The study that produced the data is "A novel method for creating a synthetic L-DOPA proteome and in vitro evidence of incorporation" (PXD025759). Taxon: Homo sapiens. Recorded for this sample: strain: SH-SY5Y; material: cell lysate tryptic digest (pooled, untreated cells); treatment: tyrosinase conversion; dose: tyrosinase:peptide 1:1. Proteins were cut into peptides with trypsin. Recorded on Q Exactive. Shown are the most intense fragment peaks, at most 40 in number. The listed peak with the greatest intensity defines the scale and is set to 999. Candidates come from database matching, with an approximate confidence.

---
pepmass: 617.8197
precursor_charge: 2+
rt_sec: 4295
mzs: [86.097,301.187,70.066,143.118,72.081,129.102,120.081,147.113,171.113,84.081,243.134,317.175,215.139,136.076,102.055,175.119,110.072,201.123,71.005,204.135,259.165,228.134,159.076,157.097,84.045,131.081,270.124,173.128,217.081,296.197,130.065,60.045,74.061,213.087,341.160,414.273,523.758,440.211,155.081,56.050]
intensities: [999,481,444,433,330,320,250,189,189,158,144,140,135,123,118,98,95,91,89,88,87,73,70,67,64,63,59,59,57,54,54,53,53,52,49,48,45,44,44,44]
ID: GLGTEFSELPGK
Confidence: 99%
Modifications: none | Monoisotopic mass: 1233.6241 Da | Error: +0.6 ppm | Bond coverage: 6 of 11 | Observed mass: 1233.625 Da | Peptide ends: one end was not made by the enzyme
Peaks accounted for:
Imm-S: 60.045
Imm-P: 70.066
Imm-T: 74.061
Imm-E-H2O: 84.045
Imm-K-NH3: 84.081
Imm-L/I: 86.097
Imm-E: 102.055
Imm-F: 120.081
y1-H2O+: 129.102
internal-GT-CO: 131.081
a2+: 143.118
y1+: 147.113
internal-PG: 155.081
internal-GT: 159.076
b2+: 171.113
y2+: 204.135
internal-EL-CO: 215.139
internal-SE: 217.081
b3+: 228.134
internal-EL: 243.134
y3+: 301.187
y4+: 414.273
b5-H2O+: 440.211
y10-H2O++: 523.758